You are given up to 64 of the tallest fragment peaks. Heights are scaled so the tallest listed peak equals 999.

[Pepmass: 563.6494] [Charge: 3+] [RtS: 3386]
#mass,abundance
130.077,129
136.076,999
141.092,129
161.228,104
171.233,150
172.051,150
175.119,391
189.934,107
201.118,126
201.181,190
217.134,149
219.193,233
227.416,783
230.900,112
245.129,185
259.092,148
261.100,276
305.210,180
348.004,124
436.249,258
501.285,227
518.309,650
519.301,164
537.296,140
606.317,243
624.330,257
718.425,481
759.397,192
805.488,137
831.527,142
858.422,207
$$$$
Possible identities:
1. (+304.21)-MTSYALSIPFVR [99%]
Molecular formula: C71[13C]7H125N18[15N]O20S; Precursor mass error: -0.6 ppm; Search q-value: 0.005; Source protein: Trifunctional enzyme subunit alpha, mitochondrial (HADHA, A0A452FPW8); Protein positions: 268-279; Order not shown by the fragments: Y4-A5, S7-I8, P9-V11
Ion assignments: {"136.076": "immonium Y", "175.119": "y1", "217.134": "internal PF-CO", "245.129": "internal PF", "305.210": "intact tag", "436.249": "b1", "501.285": "y4-NH3", "518.309": "y4", "537.296": "b2", "606.317": "b3-H2O", "624.330": "b3", "718.425": "y6", "858.422": "b5"}

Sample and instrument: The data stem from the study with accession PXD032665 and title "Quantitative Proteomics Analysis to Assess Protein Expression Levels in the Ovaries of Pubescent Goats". organism=Capra hircus. Experimental condition: strain: Anhui white goat; material: ovary; itraq mix: prepubertal and pubertal ovaries. The enzyme used for digestion was trypsin. The data come from Q Exactive HF.